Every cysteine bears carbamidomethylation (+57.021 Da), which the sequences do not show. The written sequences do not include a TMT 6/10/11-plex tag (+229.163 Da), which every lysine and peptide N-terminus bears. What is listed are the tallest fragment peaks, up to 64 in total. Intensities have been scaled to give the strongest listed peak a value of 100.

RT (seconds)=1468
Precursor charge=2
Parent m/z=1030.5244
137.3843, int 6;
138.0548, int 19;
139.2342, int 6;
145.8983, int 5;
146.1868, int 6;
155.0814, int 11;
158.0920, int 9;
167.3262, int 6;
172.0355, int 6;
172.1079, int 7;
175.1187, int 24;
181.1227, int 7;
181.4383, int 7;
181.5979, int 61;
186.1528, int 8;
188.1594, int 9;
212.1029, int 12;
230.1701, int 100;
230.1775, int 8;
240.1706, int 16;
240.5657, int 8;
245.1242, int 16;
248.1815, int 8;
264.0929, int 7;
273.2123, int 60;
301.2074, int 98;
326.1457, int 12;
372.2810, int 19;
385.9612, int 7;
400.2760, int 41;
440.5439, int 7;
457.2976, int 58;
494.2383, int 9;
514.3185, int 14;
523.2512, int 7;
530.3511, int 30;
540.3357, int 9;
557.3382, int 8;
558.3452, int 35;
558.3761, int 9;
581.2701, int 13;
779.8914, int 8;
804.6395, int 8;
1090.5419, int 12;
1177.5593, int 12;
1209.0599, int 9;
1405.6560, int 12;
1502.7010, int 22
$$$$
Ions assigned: 175.1187 is y1 +R; 494.2383 is y4 +TMS; 581.2701 is y5 +S; 1090.5419 is y12; 1177.5593 is y13 +S; 1405.6560 is y16 +GGN; 1502.7010 is y17 +P; 301.2074 is b1 +A; 400.2760 is b2 +V; 457.2976 is b3 +G; 558.3452 is b4 +T; 158.0920 is y1-NH3; 245.1242 is y2-NH3; 540.3357 is b4-H2O; 273.2123 is a1; 372.2810 is a2; 530.3511 is a4; 155.0814 is int. PG; 212.1029 is int. PGG; 326.1457 is int. PGGN; 230.1701 is cleaved tag
Interpretation: AVGTPGGNSGGAGPGISTMSR
Match confidence: secure
Alternative assignments: -
Mods: only the fixed ones
Chemical formula: C81[13C]4H143N26[15N]O30S
Theoretical neutral mass: 2059.0319 Da
Error: +1.1 ppm
Residues whose order the peaks leave open: G6-N8, G10-I16, T18-S20

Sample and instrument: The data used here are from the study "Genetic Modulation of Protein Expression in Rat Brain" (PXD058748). Species: Rattus norvegicus. Recorded for this sample: material: whole brain. Digestion of the proteins employed trypsin. MS/MS on Orbitrap Fusion, fragmentation by HCD.